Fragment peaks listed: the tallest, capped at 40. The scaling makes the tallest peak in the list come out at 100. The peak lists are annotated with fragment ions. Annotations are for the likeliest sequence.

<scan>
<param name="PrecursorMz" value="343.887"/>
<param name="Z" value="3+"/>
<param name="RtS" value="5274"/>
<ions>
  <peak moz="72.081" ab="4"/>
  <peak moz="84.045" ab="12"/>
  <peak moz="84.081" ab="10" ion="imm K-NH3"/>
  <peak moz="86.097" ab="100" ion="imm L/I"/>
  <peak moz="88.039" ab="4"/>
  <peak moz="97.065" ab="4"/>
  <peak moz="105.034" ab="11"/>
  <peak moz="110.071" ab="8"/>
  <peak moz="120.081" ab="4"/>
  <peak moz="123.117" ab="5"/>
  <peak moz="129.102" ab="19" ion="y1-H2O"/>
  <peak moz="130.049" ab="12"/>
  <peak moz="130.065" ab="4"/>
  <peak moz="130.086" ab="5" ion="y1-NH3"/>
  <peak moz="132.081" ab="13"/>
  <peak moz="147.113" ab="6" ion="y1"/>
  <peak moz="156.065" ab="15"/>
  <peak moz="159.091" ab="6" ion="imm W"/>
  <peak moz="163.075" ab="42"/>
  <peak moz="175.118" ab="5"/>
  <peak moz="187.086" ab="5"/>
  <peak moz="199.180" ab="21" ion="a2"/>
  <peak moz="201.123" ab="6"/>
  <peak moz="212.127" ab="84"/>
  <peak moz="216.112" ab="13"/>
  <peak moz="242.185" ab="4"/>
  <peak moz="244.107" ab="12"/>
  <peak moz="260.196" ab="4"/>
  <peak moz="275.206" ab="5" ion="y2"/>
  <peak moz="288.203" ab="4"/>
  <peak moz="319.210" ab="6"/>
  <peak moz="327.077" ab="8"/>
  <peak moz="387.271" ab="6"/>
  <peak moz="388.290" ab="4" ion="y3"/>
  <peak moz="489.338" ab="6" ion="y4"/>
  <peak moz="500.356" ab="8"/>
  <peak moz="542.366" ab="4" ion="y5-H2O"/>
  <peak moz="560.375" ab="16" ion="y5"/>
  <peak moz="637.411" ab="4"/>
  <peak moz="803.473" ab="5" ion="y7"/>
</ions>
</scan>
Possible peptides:
- LIGWATIKK [99%]
PTMs: none
Share of listed intensity explained: 41%
Bonds covered: 6 of 8
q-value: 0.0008
Protein match: Eukaryotic translation initiation factor 2 subunit gamma (GCD11, P32481)
Organism: Saccharomyces cerevisiae

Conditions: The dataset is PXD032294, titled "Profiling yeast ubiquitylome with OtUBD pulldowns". Source organism: Saccharomyces cerevisiae. Sample conditions: material: whole cell lysate, affinity pulldown eluate; medium: YPD; time: mid-exponential phase. Digest: trypsin. The instrument in this experiment was Q Exactive.